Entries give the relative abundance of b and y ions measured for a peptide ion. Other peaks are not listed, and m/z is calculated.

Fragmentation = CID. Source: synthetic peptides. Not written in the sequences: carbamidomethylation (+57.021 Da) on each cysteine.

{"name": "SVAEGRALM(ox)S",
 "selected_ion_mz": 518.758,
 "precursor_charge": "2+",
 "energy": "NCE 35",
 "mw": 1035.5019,
 "mz": [187.108, 253.085, 258.145, 366.169, 387.187, 392.719, 425.708, 437.206, 466.237, 475.242, 593.308, 600.310, 650.329, 671.347, 779.372, 784.431, 850.409],
 "I": [180, 210, 90, 60, 100, 20, 759, 40, 999, 20, 30, 70, 310, 80, 200, 410, 579],
 "ion": ["b2", "y2", "b3", "y3", "b4", "b8^2", "y8^2", "y4", "b9^2", "y9^2", "y5", "b6", "y6", "b7", "y7", "b8", "y8"]}

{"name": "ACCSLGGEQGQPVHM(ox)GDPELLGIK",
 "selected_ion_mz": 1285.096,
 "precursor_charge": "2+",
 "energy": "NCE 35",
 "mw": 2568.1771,
 "mz": [430.302, 543.386, 769.482, 835.307, 884.509, 941.530, 949.385, 960.978, 963.366, 989.489, 1020.387, 1046.031, 1088.566, 1089.547, 1126.990, 1148.446, 1155.501, 1169.562, 1212.043, 1225.625, 1245.499, 1249.577, 1344.567, 1421.746, 1481.626, 1606.826, 1628.661, 1734.884, 1800.710, 1977.970],
 "I": [27, 67, 999, 27, 13, 67, 13, 13, 27, 40, 27, 13, 80, 67, 27, 107, 27, 13, 40, 146, 80, 27, 53, 240, 93, 53, 40, 13, 559, 13],
 "ion": ["y4", "y5", "y7", "b8", "y8", "y9", "b18^2", "y18^2", "b9", "y19^2", "b10", "y20^2", "y10", "y21^2", "b21^2", "b11", "b22^2", "y22^2", "b23^2", "y11", "b12", "y23^2", "b13", "y13", "b14", "y15", "b15", "y16", "b17", "y19"]}

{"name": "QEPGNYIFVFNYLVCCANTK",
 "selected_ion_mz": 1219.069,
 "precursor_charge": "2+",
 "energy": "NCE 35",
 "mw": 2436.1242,
 "mz": [433.241, 593.271, 689.289, 753.302, 802.373, 852.370, 949.441, 965.454, 1041.992, 1048.510, 1090.519, 1128.518, 1195.578, 1242.561, 1389.629, 1472.684, 1488.697, 1585.769, 1635.766, 1684.837, 1748.850, 1911.913],
 "I": [20, 30, 20, 190, 30, 120, 20, 110, 20, 50, 999, 80, 30, 150, 370, 20, 160, 20, 300, 40, 90, 30],
 "ion": ["y4", "y5", "b6", "y6", "b7", "y7", "b8", "y8", "y17^2", "b9", "y18^2", "y9", "b10", "y10", "y11", "b12", "y12", "b13", "y13", "b14", "y14", "y15"]}

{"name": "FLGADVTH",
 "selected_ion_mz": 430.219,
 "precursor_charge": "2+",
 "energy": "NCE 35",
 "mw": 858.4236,
 "mz": [261.160, 318.181, 356.193, 389.218, 471.220, 504.245, 542.257, 599.278, 712.362],
 "I": [410, 20, 40, 30, 60, 20, 20, 999, 30],
 "ion": ["b2", "b3", "y3", "b4", "y4", "b5", "y5", "y6", "y7"]}

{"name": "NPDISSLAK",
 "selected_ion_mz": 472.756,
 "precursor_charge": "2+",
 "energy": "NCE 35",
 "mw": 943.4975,
 "mz": [147.113, 212.103, 218.150, 309.695, 327.130, 331.234, 415.735, 418.266, 440.214, 505.298, 527.246, 614.278, 618.382, 733.409, 798.399, 830.462],
 "I": [21, 106, 106, 85, 42, 42, 999, 149, 170, 404, 42, 42, 213, 255, 64, 85],
 "ion": ["y1", "b2", "y2", "y6^2", "b3", "y3", "y8^2", "y4", "b4", "y5", "b5", "b6", "y6", "y7", "b8", "y8"]}

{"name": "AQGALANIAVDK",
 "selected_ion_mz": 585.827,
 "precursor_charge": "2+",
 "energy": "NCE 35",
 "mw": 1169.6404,
 "mz": [200.103, 257.124, 262.140, 328.162, 361.208, 432.245, 441.246, 486.280, 512.283, 545.329, 550.309, 626.326, 659.372, 730.409, 739.410, 810.447, 843.493, 909.515, 914.531, 971.552, 1024.542],
 "I": [130, 60, 100, 100, 100, 130, 110, 20, 70, 50, 40, 10, 230, 579, 60, 70, 440, 90, 90, 999, 50],
 "ion": ["b2", "b3", "y2", "b4", "y3", "y4", "b5", "y10^2", "b6", "y5", "y11^2", "b7", "y6", "y7", "b8", "b9", "y8", "b10", "y9", "y10", "b11"]}

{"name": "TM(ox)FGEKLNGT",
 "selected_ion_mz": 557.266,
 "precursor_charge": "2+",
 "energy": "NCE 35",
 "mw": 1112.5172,
 "mz": [249.090, 291.130, 396.159, 404.214, 412.205, 433.224, 453.180, 469.226, 497.737, 506.742, 532.309, 582.223, 661.352, 710.318, 718.373, 823.402, 865.441, 937.445, 994.466],
 "I": [350, 10, 160, 20, 10, 20, 30, 110, 140, 70, 90, 120, 50, 40, 300, 130, 999, 110, 40],
 "ion": ["b2", "y3", "b3", "y4", "b7^2", "y8^2", "b4", "b8^2", "b9^2", "y9^2", "y5", "b5", "y6", "b6", "y7", "b7", "y8", "b8", "b9"]}

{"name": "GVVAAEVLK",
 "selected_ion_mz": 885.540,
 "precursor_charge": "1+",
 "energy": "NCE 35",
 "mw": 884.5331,
 "mz": [260.197, 327.203, 359.265, 398.240, 488.308, 527.282, 559.345, 626.351, 630.382, 729.451, 739.435],
 "I": [10, 90, 110, 140, 180, 779, 190, 999, 230, 180, 659],
 "ion": ["y2", "b4", "y3", "b5", "y4", "b6", "y5", "b7", "y6", "y7", "b8"]}

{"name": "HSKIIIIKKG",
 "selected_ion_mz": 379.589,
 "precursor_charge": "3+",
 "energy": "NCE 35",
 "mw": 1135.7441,
 "mz": [204.134, 225.098, 279.702, 290.184, 332.229, 336.244, 346.726, 353.193, 445.313, 466.277, 467.316, 500.350, 558.397, 579.361],
 "I": [67, 133, 133, 200, 67, 133, 200, 133, 333, 133, 999, 200, 400, 133],
 "ion": ["y2", "b2", "y5^2", "b5^2", "y3", "y6^2", "b6^2", "b3", "y4", "b4", "b8^2", "y9^2", "y5", "b5"]}

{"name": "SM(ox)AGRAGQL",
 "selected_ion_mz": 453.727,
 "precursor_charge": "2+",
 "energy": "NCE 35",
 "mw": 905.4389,
 "mz": [132.102, 235.075, 260.160, 295.639, 306.112, 317.182, 324.150, 336.693, 363.133, 388.219, 410.211, 519.234, 544.320, 590.271, 601.342, 647.293, 672.379, 775.352],
 "I": [26, 320, 51, 51, 154, 51, 38, 13, 51, 999, 115, 179, 38, 115, 333, 90, 999, 90],
 "ion": ["y1", "b2", "y2", "b6^2", "b3", "y3", "b7^2", "y7^2", "b4", "y4", "y8^2", "b5", "y5", "b6", "y6", "b7", "y7", "b8"]}

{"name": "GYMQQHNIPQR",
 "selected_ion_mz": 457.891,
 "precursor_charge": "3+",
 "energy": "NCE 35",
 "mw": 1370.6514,
 "mz": [175.119, 200.619, 221.092, 257.161, 303.178, 314.182, 352.133, 373.158, 382.712, 400.230, 430.179, 446.741, 480.191, 486.721, 510.770, 513.314, 535.248, 576.291, 599.277, 608.250, 627.357, 657.822, 745.309, 859.352, 972.436],
 "I": [83, 95, 214, 24, 36, 12, 83, 83, 95, 820, 131, 452, 48, 452, 357, 59, 24, 999, 83, 24, 24, 24, 24, 12, 24],
 "ion": ["y1", "y3^2", "b2", "y4^2", "y2", "y5^2", "b3", "b6^2", "y6^2", "y3", "b7^2", "y7^2", "b4", "b8^2", "y8^2", "y4", "b9^2", "y9^2", "b10^2", "b5", "y5", "y10^2", "b6", "b7", "b8"]}

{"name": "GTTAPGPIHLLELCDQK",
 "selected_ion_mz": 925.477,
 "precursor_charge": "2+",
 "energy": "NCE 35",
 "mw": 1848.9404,
 "mz": [275.171, 390.198, 550.229, 578.295, 663.313, 683.363, 711.874, 760.401, 788.395, 792.356, 795.919, 832.431, 846.443, 852.425, 896.967, 905.440, 945.515, 1018.524, 1058.599, 1155.583, 1187.642, 1300.726, 1365.719, 1422.741, 1460.757, 1519.794, 1575.784, 1703.842],
 "I": [40, 20, 60, 10, 110, 30, 20, 999, 10, 120, 170, 50, 70, 30, 30, 90, 40, 80, 70, 140, 110, 100, 80, 50, 40, 290, 230, 10],
 "ion": ["y2", "y3", "y4", "y9^2", "y5", "y11^2", "y12^2", "y13^2", "b15^2", "y6", "y14^2", "b9", "y15^2", "b16^2", "y16^2", "y7", "b10", "y8", "b11", "y9", "b12", "b13", "y11", "y12", "b14", "y13", "b15", "b16"]}